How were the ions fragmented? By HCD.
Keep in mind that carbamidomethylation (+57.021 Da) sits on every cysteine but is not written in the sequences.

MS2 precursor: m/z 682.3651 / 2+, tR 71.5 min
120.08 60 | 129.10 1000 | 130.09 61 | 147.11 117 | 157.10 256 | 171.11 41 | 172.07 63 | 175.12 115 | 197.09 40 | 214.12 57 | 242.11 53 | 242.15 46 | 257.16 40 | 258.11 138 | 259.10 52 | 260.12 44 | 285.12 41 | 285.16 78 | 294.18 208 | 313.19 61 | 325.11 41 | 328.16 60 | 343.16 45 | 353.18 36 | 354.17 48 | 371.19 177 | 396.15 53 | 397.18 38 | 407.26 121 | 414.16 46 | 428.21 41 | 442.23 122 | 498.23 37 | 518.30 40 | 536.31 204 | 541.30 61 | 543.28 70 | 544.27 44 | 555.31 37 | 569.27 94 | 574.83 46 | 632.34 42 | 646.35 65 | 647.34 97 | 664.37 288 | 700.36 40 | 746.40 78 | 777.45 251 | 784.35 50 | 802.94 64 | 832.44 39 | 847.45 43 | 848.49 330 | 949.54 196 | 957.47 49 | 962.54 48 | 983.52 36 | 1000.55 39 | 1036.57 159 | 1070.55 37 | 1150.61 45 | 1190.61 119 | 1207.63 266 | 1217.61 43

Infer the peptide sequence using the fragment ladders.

The precursor at m/z 682.3651, charge 2+, has a neutral mass of 1362.716 Da.

The y series is read from the C-terminus and starts from water plus a proton (19.018):
y1 147.11: +128.09 = K
y2 294.18: +147.07 = F
y3 407.26: +113.08 = L/I
y4 536.31: +129.05 = E
y5 664.37: +128.06 = Q
y6 777.45: +113.08 = L/I
y7 848.49: +71.04 = A
y8 949.54: +101.05 = T
y9 1036.57: +87.03 = S
y10 1150.61: +114.04 = N
y11 1207.63: +57.02 = G
From the last y ion to the intact peptide (MH+): 156.09 = possibly R, or G + V (order not shown)

b ladder (N-terminus first), start = proton (1.007):
b 157.10: +156.09 = possibly R, or G + V (order not shown)
b 214.12: +57.02 = G
b 328.16: +114.04 = N
b 700.36: +372.20 = unidentified residues
b 957.47: +257.11 = possibly A + W, or E + Q (order not shown)
b 1070.55: +113.08 = L/I
b 1217.61: +147.06 = F
Last b ion to whole peptide (MH+, less water): 128.10 = K

Putting the steps together: {156.09}GNSTALQELFK. This is not a full sequence. L stands for leucine or isoleucine, which have the same mass.

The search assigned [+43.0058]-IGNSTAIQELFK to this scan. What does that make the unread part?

[+43.0058]-I accounts for the 156.09 gap (calc. 156.090).
Total: 1362.714 Da calculated, 1362.716 Da from the precursor.

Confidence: 0.99
Explained peaks: 129.10: a1, 848.49: y7, 664.37: y5, 1207.63: y11, 157.10: b1, 777.45: y6, 294.18: y2, 536.31: y4, 949.54: y8, 371.19: int. IQE, 1036.57: y9, 258.11: int. QE, 442.23: int. AIQE, 407.26: y3, 1190.61: y11-NH3, 147.11: y1, 647.34: y5-NH3, 569.27: b6-H2O, 646.35: y5-H2O, 172.07: int. GN, 313.19: int. AIQ, 130.09: y1-NH3, 328.16: b3, 120.08: imm F, 214.12: b2, 242.11: int. STA-H2O, 259.10: int. GNS, 957.47: b9, 242.15: int. IQ, 1150.61: y10, 260.12: int. STA, 1217.61: b11, 518.30: y4-H2O, 700.36: b7, 397.18: b4-H2O, 1070.55: b10, 498.23: b5-H2O, 353.18: int. IQE-H2O